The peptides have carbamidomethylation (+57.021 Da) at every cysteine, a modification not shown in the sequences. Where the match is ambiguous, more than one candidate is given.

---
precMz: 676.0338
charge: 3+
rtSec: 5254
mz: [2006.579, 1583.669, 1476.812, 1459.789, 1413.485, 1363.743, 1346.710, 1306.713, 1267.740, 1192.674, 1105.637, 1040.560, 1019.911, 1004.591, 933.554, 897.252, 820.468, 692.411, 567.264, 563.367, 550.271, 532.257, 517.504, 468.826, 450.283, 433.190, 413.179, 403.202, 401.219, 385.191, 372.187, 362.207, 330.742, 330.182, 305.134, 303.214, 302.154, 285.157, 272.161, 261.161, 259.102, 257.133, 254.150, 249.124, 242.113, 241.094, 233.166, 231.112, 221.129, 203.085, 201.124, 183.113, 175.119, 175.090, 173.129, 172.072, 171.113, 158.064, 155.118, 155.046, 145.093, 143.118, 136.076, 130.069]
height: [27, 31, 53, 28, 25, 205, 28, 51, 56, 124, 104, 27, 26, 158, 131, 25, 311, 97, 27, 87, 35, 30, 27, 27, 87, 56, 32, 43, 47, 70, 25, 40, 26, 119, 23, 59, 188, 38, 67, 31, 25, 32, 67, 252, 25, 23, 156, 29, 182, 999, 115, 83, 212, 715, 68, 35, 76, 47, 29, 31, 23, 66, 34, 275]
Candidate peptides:
* MAVTFIGNSTAIQELFKR (99%)
Modified residues: none
Calculated monoisotopic mass: 2025.0717 Da
Precursor error: +3.9 ppm
Share of listed intensity explained: 83%
Cleavages seen: 16 of 17
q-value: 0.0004
Protein: Tubulin beta chain (TUBB, P07437)
Position in protein: 363-380
Species: Homo sapiens
Measured neutral mass: 2025.080 Da
Peak assignments: b_2 at 203.085, a_2 at 175.090, y_6 at 820.468, internal-TF at 249.124, y_1 at 175.119, y_12 at 1363.743, b_3 at 302.154, internal-TF-28 at 221.129, y_8 at 1004.591, internal-FI-28 at 233.166, y_7 at 933.554, y_10 at 1192.674, internal-VT at 201.124, y_9 at 1105.637, y_5 at 692.411, y_3 at 450.283, y_4 at 563.367, internal-VT-18 at 183.113, internal-AV at 171.113, b_4-18 at 385.191, internal-VT-28 at 173.129, internal-AVT-18 at 254.150, internal-AVT at 272.161, internal-AV-28 at 143.118, y_2 at 303.214, y_13 at 1476.812, y_11 at 1306.713, b_4 at 403.202, internal-TFI at 362.207, internal-IGN at 285.157, b_5 at 550.271, internal-GN at 172.072, internal-FI at 261.161, b_5-18 at 532.257, internal-TF-18 at 231.112, y_12-17 at 1346.710, y_13-17 at 1459.789, internal-GNS at 259.102, internal-IGNS at 372.187, internal-GNS-18 at 241.094

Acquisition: This one is from Homo sapiens. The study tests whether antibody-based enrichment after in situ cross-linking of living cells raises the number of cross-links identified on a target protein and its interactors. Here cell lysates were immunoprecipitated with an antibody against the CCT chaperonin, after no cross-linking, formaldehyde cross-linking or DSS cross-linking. Living human cells cross-linked in situ (formaldehyde or DSS, or none), lysed, CCT immunoprecipitated with antibody, digested with trypsin; LC-MS/MS on Q Exactive HF, cross-linked peptide identification. Sample details: treatment: no cross-linker; extract: anti-CCT antibody immunoprecipitation. Proteins were proteolysed with trypsin. The spectra come from Q Exactive HF, and fragmentation was by HCD.